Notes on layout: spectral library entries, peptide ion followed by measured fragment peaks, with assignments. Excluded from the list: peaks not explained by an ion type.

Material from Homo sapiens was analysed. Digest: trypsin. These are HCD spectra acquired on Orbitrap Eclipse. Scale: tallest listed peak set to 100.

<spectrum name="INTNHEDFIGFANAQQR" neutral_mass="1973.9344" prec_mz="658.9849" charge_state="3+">
<ms2>
  <p mz="120.080" rel="100" label="imm F"/>
  <p mz="431.240" rel="14" label="y3"/>
  <p mz="502.274" rel="18" label="y4"/>
  <p mz="616.315" rel="50" label="y5"/>
  <p mz="687.353" rel="54" label="y6"/>
  <p mz="824.366" rel="19" label="b7"/>
  <p mz="834.428" rel="18" label="y7"/>
  <p mz="891.431" rel="81" label="y8"/>
  <p mz="971.424" rel="51" label="b8"/>
  <p mz="1141.517" rel="25" label="b10"/>
</ms2>
</spectrum>
How sure: 99%